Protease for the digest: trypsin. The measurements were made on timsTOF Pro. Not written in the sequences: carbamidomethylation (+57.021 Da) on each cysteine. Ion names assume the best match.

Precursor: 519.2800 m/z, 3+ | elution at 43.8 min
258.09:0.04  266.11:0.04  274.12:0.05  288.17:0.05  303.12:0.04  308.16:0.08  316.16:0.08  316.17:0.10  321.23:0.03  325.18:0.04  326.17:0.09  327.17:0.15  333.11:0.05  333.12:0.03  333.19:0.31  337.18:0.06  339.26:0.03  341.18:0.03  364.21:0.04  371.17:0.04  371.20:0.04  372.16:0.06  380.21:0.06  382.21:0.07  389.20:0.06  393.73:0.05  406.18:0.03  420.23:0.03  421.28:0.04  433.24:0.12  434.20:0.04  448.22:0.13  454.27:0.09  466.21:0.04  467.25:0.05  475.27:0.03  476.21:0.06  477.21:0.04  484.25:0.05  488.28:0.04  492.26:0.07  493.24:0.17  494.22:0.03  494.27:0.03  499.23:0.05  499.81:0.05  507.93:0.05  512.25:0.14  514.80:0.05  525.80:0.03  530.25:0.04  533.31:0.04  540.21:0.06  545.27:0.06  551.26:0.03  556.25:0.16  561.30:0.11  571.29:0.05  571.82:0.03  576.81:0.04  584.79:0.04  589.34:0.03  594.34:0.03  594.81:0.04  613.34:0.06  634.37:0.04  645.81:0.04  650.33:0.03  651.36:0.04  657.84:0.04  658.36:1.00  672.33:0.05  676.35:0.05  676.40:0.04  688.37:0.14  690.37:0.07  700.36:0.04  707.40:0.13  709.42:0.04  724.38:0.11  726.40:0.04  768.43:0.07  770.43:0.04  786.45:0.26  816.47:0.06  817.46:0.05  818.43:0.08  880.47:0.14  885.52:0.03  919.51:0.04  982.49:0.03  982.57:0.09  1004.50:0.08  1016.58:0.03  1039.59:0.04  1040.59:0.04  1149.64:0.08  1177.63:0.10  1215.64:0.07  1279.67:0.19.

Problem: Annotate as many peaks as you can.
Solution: 333.19 -> y2 +WK; 448.22 -> y3 +D; 561.30 -> y4 +L; 658.36 -> y5 +P; 786.45 -> y6 +K; 393.73 -> y6++; 885.52 -> y7 +V; 982.57 -> y8 +P; 1039.59 -> y9 +G; 657.84 -> y11++ +M[+15.9949]Q; 316.17 -> y2-NH3; 768.43 -> y6-H2O; 1149.64 -> y10-H2O; 371.17 -> b3-H2O; 372.16 -> b3-NH3; 499.23 -> b4-H2O; 556.25 -> b5-H2O; 880.47 -> b8-H2O; 326.17 -> int. PLD; 382.21 -> int. QGPV; 512.25 -> int. PLDW; 1040.59 -> y9 13C

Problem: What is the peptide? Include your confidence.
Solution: {"QLM[+15.9949]QGPVKPLDWK": "99%"}

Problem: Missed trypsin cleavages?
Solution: None were missed.